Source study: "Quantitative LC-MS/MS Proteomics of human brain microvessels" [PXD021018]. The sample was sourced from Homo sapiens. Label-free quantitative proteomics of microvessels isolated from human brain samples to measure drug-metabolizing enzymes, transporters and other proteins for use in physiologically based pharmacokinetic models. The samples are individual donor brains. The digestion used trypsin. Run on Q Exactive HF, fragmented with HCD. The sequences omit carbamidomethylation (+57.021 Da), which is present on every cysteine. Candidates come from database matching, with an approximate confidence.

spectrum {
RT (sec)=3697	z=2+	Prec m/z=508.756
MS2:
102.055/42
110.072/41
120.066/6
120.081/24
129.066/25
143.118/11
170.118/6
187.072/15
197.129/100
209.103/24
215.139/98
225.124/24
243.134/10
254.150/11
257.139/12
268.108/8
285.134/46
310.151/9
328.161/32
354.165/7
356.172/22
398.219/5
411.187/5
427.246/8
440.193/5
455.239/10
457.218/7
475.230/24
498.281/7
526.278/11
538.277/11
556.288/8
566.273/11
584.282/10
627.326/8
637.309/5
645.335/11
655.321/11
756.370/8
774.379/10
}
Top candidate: EIEGIFHAT - 0.99
Formula: C46H69N11O15; Calculated monoisotopic mass: 1015.4975 Da; Explained intensity: 67%; Bond coverage: 5 of 8; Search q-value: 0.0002; Organism: Homo sapiens; Precursor neutral mass: 1015.497 Da; Termini: one end was not made by the enzyme; Residues whose order the peaks leave open: E1-I2, G4-I5, H7-A8
Peak annotations:
120.07 → y1 +T
328.16 → y3 +HA
475.23 → y4 +F
645.34 → y6 +GI
774.38 → y7 +E
243.13 → b2 +EI
310.15 → y3-H2O
457.22 → y4-H2O
627.33 → y6-H2O
756.37 → y7-H2O
225.12 → b2-H2O
354.17 → b3-H2O
411.19 → b4-H2O
102.06 → a1
215.14 → a2
187.07 → internal EG
209.10 → internal HA
257.14 → internal FH-CO
285.13 → internal FH
356.17 → internal FHA
398.22 → internal IFH
455.24 → internal GIFH
110.07 → Imm-H
120.08 → Imm-F